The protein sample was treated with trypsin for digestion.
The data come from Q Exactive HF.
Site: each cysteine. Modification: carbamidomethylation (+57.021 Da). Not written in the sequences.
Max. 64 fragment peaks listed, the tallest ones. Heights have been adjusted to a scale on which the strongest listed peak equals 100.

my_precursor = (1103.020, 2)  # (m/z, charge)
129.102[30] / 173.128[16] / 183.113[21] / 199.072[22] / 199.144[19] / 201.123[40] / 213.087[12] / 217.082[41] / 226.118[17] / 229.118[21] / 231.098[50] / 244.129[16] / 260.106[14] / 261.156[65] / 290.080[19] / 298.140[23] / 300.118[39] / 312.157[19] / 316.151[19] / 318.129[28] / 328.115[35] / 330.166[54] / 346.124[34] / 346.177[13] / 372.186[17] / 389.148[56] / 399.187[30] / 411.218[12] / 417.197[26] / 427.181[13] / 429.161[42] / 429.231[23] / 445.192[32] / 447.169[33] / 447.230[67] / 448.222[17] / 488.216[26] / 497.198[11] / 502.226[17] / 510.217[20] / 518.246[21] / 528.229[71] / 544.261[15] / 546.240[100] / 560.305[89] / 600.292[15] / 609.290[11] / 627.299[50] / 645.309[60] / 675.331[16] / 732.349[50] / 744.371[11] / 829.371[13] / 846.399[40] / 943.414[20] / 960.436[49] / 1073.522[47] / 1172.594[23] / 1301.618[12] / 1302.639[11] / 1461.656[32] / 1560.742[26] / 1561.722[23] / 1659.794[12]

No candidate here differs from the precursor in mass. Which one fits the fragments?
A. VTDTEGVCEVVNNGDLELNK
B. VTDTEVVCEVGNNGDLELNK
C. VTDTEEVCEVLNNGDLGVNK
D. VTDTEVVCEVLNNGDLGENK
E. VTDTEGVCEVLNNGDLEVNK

Selected: D, VTDTEVVCEVLNNGDLGENK. b and y ions with a match: 6 for A, 13 for B, 6 for C, 18 for D and 6 for E.

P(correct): 99%
Annotated peaks:
- 129.10: y1-H2O
- 173.13: a2
- 183.11: b2-H2O
- 199.07: int TD-H2O
- 199.14: int VV
- 201.12: b2
- 213.09: int TE-H2O
- 217.08: int TD
- 229.12: int EV
- 231.10: int TE
- 244.13: y2-NH3
- 260.11: int VC
- 261.16: y2
- 290.08: int CE
- 298.14: b3-H2O
- 300.12: int TDT-H2O
- 312.16: int TEV-H2O
- 316.15: b3
- 318.13: int TDT
- 328.12: int DTE-H2O
- 330.17: int TEV
- 346.12: int DTE
- 372.19: y3-H2O
- 389.15: int VCE
- 399.19: b4-H2O
- 417.20: b4
- 429.23: int TEVV
- 445.19: int DTEV
- 447.17: int TDTE
- 488.22: int EVVC
- 518.25: a5
- 528.23: b5-H2O
- 546.24: b5
- 560.31: y5
- 627.30: b6-H2O
- 645.31: b6
- 675.33: y6
- 732.35: y7
- 744.37: b7
- 829.37: y8-NH3
- 846.40: y8
- 943.41: y9-NH3
- 960.44: y9
- 1073.52: y10
- 1172.59: y11
- 1301.62: y12
- 1461.66: y13
- 1560.74: y14
- 1659.79: y15